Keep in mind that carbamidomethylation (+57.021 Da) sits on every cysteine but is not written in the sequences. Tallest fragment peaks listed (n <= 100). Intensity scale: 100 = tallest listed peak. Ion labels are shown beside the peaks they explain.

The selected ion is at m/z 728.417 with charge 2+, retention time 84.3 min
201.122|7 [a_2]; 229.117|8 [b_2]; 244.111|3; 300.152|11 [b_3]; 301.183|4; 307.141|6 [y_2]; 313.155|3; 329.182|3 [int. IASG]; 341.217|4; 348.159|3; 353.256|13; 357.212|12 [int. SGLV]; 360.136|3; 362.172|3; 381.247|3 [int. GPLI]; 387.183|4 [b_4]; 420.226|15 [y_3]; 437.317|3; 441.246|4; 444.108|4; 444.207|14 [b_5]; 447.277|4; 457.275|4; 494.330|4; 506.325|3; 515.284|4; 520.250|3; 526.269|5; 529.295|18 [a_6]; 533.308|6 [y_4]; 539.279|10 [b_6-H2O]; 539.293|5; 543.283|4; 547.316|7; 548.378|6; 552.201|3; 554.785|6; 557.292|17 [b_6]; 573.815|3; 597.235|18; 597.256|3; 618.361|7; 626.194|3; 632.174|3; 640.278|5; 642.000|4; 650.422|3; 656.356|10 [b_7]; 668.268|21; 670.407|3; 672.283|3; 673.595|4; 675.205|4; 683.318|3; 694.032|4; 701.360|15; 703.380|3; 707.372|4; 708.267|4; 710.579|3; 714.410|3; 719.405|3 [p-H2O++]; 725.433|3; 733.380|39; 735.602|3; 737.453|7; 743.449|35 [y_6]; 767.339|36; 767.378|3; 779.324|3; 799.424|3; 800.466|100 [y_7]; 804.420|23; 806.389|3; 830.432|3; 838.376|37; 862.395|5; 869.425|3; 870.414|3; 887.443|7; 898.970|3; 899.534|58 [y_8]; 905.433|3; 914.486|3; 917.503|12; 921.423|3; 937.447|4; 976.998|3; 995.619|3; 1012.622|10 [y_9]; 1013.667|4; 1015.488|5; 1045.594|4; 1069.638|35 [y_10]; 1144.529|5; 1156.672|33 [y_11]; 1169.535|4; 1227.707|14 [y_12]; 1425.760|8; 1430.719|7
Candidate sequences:
- DIASGLVGPLIICK (favoured, 80%)
- DIASGLVGPLLICK (outside chance, 15%)
Probably mixed in: SLAPYTTVFGTQLADATATVR (3+, m/z 728.38): 547.316: y_5; 733.380: y_7; 804.420: y_8; 917.503: y_9

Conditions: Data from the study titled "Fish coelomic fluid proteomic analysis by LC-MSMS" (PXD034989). Protein cleavage by trypsin. Acquisition instrument: timsTOF Pro.